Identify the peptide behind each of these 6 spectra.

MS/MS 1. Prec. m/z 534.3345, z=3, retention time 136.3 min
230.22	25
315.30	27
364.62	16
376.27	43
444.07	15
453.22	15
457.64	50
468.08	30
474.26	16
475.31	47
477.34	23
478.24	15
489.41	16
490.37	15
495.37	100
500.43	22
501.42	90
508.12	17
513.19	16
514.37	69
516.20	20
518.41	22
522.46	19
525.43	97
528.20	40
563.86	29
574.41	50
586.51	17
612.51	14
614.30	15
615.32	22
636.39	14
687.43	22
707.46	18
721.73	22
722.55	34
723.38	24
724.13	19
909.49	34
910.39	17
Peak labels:
y2: 475.31
y3: 574.41
y4: 687.43
b2: 500.43
b3^2+: 315.30
b4^2+: 364.62
b5^2+: 457.64
b6^2+: 514.37
b7^2+: 563.86
b8^3+: 495.37
Possible sequences:
* (tmt)-RNEVWLVK(tmt)V - 0.99
Elemental formula: C69[13C]8H127N17[15N]2O17

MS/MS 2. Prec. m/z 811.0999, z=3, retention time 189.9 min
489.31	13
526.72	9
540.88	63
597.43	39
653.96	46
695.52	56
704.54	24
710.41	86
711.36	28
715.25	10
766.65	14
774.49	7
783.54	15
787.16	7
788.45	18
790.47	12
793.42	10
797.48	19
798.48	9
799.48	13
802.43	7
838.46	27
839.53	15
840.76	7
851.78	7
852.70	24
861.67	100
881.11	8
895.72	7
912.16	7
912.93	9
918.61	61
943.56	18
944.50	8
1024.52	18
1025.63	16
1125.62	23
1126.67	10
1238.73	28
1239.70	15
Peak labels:
y6: 710.41
y7: 838.46
y8: 1024.52
y9: 1125.62
y10: 1238.73
y13^2+: 802.43
b4: 715.25
b6: 943.56
b7^2+: 540.88
b8^2+: 597.43
b9^2+: 653.96
b10^2+: 704.54
b11^2+: 797.48
b12^2+: 861.67
y13-H2O^2+: 793.42
b10-H2O^2+: 695.52
b11-H2O^2+: 788.45
y6 13C: 711.36
y7 13C: 839.53
b6 13C: 944.50
y9 13C: 1126.67
y10 13C: 1239.70
Possible sequences:
* (tmt)-NQQDLDHILTWQPPEVIR - 0.99
Elemental formula: C106[13C]4H172N29[15N]O32

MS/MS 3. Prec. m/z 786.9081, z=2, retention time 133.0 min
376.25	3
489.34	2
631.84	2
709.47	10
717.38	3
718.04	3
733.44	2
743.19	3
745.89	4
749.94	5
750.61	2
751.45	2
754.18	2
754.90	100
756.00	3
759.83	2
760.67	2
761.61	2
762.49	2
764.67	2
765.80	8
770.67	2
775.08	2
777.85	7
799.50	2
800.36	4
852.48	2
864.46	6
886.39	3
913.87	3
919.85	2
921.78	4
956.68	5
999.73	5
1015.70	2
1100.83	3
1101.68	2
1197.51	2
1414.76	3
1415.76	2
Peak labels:
y1: 376.25
y2: 489.34
y4: 709.47
b5: 864.46
prec-H2O^2+: 777.85
Possible sequences:
* (tmt)-EWGM(ox)DGYIK(tmt) - 0.90
Elemental formula: C66[13C]8H111N13[15N]2O20S

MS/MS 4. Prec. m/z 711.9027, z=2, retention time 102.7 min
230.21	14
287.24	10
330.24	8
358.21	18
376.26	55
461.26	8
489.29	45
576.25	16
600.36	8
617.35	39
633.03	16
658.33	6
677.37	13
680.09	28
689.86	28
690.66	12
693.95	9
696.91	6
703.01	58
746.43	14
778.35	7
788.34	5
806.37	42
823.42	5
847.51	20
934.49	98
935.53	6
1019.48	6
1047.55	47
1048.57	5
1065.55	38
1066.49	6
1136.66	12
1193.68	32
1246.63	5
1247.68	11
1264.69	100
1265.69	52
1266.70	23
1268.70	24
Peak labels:
y1: 376.26
y3: 617.35
y4: 746.43
y5: 847.51
y6: 934.49
y7: 1065.55
y8: 1136.66
b1: 287.24
b2: 358.21
b4: 576.25
b5: 677.37
b6: 806.37
b8: 1047.55
y3-NH3: 600.36
b6-H2O: 788.34
a2: 330.24
a3: 461.26
a6: 778.35
a8: 1019.48
y2 or b3: 489.29
prec-H2O^2+: 703.01
y6 13C: 935.53
y7 13C: 1066.49
Possible sequences:
* (tmt)-GAMSTEQIK(tmt) - 0.99
Elemental formula: C55[13C]8H109N13[15N]2O19S

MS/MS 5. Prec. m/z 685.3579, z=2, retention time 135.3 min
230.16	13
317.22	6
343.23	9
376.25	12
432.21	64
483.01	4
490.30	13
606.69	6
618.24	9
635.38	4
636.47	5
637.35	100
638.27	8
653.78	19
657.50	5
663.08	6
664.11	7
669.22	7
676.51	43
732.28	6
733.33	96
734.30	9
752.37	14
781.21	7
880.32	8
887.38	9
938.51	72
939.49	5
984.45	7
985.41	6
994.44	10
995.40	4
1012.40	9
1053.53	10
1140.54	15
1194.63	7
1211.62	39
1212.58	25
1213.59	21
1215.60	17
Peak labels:
y1: 376.25
y2: 490.30
y3: 637.35
y4: 752.37
y5: 938.51
y6: 1053.53
b1: 317.22
b2: 432.21
b3: 618.24
b4: 733.33
b5: 880.32
b6: 994.44
prec-H2O^2+: 676.51
y3 13C: 638.27
b4 13C: 734.30
y5 13C: 939.49
b6 13C: 995.40
Possible sequences:
* (tmt)-SDWDFNK(tmt) - 0.99
Elemental formula: C57[13C]8H94N12[15N]2O18

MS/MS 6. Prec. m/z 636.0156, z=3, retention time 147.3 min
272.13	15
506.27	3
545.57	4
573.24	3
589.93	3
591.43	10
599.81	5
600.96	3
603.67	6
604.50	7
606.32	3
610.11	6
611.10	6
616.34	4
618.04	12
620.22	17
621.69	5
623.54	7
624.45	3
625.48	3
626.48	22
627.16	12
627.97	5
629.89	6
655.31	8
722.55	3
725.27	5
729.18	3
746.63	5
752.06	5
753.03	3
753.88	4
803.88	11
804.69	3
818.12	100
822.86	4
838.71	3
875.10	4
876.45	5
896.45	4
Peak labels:
y2: 272.13
y7: 725.27
y12^2+: 626.48
b3: 655.31
b8^2+: 591.43
b13^2+: 818.12
a3: 627.16
Possible sequences:
* (tmt)-YFDIAVSRPGLGEPR - 0.90
Elemental formula: C84[13C]4H137N22[15N]O24

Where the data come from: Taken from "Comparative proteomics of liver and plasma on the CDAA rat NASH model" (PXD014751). Organism of origin: Rattus norvegicus. Experimental condition: strain: Han Wistar (RjHan:WI); time: 12 weeks on diet; diet: CDAA and CSAA animals mixed in one TMT plex. The protease used was trypsin. Spectra were acquired by CID fragmentation; the instrument was Orbitrap Fusion Lumos. Fragments were measured at unit resolution, so match them within 0.5 m/z.